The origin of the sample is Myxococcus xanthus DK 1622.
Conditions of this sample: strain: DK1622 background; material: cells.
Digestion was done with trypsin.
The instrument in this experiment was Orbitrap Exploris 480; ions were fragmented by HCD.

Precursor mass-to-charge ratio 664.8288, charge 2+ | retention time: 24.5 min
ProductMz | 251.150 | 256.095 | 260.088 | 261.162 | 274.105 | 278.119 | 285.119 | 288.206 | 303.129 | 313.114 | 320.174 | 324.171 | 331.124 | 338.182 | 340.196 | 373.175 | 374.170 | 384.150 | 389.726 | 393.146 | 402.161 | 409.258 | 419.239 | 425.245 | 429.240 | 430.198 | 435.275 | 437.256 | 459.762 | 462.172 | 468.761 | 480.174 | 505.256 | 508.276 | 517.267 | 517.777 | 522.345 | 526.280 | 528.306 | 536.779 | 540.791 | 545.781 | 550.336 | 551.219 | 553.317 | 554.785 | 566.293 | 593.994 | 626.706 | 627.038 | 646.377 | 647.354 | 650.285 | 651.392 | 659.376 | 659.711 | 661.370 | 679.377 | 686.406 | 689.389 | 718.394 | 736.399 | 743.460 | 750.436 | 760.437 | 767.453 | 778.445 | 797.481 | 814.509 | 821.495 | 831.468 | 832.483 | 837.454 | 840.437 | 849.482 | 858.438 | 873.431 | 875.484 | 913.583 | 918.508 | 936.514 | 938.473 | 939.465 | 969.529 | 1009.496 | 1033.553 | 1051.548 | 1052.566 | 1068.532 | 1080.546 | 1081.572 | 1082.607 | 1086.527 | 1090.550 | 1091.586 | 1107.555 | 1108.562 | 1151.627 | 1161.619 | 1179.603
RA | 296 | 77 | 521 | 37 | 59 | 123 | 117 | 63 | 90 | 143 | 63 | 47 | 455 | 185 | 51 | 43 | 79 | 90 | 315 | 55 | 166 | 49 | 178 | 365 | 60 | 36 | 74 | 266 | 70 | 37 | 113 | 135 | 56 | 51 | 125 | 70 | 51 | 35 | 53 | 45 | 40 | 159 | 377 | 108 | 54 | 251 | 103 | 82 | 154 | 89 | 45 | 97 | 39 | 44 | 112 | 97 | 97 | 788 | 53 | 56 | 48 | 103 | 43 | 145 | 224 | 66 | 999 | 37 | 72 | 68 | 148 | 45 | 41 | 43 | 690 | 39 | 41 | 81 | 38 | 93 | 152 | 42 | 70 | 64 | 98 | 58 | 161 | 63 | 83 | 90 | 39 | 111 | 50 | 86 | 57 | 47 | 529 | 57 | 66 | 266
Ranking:
* IHSVIEVASDGAM (prob. 98%)
Modified residues: none | Explained intensity: 67% | Cleavages seen: 11 of 12 | Protein match: FHA domain/TonB domain protein (MXAN_4867, Q1D2U8) | Protein's organism: Myxococcus xanthus | Observed mass: 1327.643 Da | Specificity: one end was not made by the enzyme | Order not shown by the fragments: I1-H2
Peak annotations: 251.15 is b2 | 256.10 is internal ASD-18 | 260.09 is internal SDG | 274.11 is internal ASD | 278.12 is y3 | 320.17 is b3-18 | 331.12 is internal ASDG | 338.18 is b3 | 340.20 is b6^2 | 373.18 is internal VASD | 389.73 is b7^2 | 393.15 is y4 | 409.26 is a4 | 419.24 is b4-18 | 425.25 is b8^2 | 437.26 is b4 | 459.76 is b9-18^2 | 468.76 is b9^2 | 480.17 is y5 | 517.27 is b10-18^2 | 526.28 is b10^2 | 545.78 is b11-18^2 | 550.34 is b5 | 551.22 is y6 | 554.79 is b11^2 | 650.29 is y7 | 661.37 is b6-18 | 679.38 is b6 | 760.44 is b7-18 | 778.45 is b7 | 831.47 is b8-18 | 849.48 is b8 | 918.51 is b9-18 | 936.51 is b9 | 1051.55 is b10 | 1090.55 is b11-18 | 1108.56 is b11 | 1179.60 is b12